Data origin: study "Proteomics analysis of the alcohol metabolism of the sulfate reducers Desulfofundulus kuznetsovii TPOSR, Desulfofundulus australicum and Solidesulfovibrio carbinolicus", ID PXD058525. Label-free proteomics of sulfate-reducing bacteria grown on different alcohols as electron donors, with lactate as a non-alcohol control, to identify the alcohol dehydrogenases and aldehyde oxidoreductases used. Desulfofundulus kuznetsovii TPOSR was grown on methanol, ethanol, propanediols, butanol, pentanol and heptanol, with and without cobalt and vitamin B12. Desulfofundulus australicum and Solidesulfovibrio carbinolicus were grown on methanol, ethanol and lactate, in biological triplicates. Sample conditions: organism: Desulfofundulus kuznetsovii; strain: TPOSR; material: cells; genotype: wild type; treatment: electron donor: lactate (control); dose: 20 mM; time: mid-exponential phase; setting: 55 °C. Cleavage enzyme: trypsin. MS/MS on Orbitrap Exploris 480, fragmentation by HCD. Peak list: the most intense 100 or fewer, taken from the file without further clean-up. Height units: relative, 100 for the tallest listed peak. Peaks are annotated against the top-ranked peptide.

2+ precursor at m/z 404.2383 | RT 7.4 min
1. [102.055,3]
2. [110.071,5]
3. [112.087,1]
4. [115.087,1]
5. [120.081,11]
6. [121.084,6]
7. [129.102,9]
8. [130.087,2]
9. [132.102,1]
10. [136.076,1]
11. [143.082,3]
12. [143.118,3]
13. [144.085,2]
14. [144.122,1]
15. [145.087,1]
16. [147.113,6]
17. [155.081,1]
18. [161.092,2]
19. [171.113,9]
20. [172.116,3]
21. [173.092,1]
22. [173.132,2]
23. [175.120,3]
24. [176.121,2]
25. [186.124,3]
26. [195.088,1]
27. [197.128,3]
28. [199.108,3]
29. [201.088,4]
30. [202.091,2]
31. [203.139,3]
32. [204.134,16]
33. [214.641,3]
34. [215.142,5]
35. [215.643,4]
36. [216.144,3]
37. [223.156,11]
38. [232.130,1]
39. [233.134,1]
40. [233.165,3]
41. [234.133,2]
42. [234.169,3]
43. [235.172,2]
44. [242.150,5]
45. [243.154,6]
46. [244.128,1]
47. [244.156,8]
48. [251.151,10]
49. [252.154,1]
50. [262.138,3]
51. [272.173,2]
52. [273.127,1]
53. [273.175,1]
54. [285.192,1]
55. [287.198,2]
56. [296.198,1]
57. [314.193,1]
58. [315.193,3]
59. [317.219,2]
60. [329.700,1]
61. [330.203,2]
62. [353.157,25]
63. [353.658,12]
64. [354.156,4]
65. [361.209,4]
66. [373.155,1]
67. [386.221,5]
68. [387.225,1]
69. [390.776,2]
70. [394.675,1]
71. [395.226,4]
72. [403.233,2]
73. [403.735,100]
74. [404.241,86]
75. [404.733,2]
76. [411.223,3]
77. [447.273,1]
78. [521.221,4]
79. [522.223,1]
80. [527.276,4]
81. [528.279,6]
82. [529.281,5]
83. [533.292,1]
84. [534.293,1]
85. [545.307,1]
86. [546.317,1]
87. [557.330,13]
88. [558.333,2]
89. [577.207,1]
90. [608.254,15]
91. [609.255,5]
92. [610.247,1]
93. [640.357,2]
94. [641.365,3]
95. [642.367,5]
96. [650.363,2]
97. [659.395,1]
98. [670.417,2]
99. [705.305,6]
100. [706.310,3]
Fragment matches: y(1) = 147.113; y(2) = 262.138; y(3) = 361.209; y(5) = 557.330; y(6) = 670.417; b(2) = 251.151; b(4) = 447.273; y(1)-H2O = 129.102; y(1)-NH3 = 130.087; y(2)-H2O = 244.128; a(2) = 223.156; precursor²⁺ = 404.241; immonium H = 110.071; b(2) M+1 = 252.154; y(5) M+1 = 558.333
Best candidate: HLPVVDK (very likely)
Chemical formula: C37H62N10O10
Precursor error: -3.7 ppm
Matched intensity: 29%
Bonds covered: 5 of 6
Neutral mass: 806.462 Da